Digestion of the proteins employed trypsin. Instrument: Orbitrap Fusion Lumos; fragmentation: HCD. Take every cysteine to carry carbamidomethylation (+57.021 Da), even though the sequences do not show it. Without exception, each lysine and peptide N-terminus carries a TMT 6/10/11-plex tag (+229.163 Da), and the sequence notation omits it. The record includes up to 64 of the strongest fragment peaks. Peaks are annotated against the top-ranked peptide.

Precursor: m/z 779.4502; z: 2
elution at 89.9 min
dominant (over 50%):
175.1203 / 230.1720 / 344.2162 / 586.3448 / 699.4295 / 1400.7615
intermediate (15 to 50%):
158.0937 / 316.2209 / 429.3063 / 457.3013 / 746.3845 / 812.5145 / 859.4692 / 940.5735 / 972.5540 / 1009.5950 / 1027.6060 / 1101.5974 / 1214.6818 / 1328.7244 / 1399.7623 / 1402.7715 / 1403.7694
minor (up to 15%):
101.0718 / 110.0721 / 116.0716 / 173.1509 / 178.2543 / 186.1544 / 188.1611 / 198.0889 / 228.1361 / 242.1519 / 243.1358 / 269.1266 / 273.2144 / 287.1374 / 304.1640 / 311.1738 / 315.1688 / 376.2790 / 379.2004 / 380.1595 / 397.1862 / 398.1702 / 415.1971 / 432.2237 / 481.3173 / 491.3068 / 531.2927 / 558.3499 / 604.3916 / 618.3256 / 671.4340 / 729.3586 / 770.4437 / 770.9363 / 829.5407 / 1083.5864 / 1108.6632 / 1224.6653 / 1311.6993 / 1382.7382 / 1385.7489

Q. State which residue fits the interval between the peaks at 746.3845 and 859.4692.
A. The difference is 113.0847, which corresponds to leucine or isoleucine (L/I), residue mass 113.0841.

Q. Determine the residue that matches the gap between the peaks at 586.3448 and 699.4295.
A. A gap of 113.0847 fits leucine or isoleucine (L/I), residue mass 113.0841.

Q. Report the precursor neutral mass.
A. 1556.886 Da, the result of (m/z minus 1.00728) times 2.

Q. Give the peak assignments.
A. y_1 +R at 175.1203, y_2 +E at 304.1640, y_3 +Q at 432.2237, y_4 +V at 531.2927, y_5 +S at 618.3256, y_6 +Q at 746.3845, y_7 +L at 859.4692, y_8 +I at 972.5540, y_9 +E at 1101.5974, y_10 +L at 1214.6818, b_1 +N at 344.2162, b_2 +L at 457.3013, b_3 +E at 586.3448, b_4 +I at 699.4295, b_5 +L at 812.5145, b_6 +Q at 940.5735, b_7 +S at 1027.6060, y_1-NH3 at 158.0937, y_2-NH3 at 287.1374, y_3-NH3 at 415.1971, y_6-NH3 at 729.3586, y_9-H2O at 1083.5864, b_7-H2O at 1009.5950, b_8-H2O at 1108.6632, a_1 at 316.2209, a_2 at 429.3063, a_3 at 558.3499, a_4 at 671.4340, precursor-H2O(2+) at 770.4437, precursor-NH3(2+) at 770.9363, int VQ at 228.1361, int LQ at 242.1519, int LE at 243.1358, int QSV at 315.1688, imm. Q at 101.0718, cleaved tag at 230.1720

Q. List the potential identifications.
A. {"NLEILQSVQER": 0.99}

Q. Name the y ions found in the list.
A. y1, y2, y3, y4, y5, y6, y7, y8, y9 and y10.